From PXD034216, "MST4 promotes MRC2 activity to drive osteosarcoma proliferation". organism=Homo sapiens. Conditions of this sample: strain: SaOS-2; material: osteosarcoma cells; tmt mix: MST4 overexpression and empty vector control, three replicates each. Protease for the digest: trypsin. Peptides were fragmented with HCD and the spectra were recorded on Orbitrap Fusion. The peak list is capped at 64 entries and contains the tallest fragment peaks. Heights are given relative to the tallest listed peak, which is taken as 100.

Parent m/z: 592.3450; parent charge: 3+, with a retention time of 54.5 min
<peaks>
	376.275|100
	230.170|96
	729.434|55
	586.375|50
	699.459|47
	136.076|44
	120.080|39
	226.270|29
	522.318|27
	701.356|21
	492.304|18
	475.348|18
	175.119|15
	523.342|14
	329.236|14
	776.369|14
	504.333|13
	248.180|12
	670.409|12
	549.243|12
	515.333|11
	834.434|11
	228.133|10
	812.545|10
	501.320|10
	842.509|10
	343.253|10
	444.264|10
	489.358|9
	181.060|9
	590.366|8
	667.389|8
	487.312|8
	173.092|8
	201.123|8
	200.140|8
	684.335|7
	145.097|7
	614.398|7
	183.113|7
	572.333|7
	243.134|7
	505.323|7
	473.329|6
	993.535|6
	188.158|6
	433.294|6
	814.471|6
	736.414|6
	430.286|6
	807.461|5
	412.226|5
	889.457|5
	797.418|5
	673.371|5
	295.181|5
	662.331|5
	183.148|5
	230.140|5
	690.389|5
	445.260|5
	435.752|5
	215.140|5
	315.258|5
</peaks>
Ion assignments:
y1: 376.275
y2: 475.348
y3: 590.366
y5: 834.434
y10^2: 673.371
b2: 430.286
b3: 501.320
b4: 614.398
b5: 729.434
b6: 842.509
a3: 473.329
whole tag: 230.170
Best hit: [TMT6plex]-SLALDIVDEDVK[TMT6plex] (confidence 0.99)
Precursor mass error: +0.1 ppm
Intensity explained: 35%
Bonds covered: 9 of 11
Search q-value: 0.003
Organism: Homo sapiens
Stretches of unproven order: S1-L2, D8-E9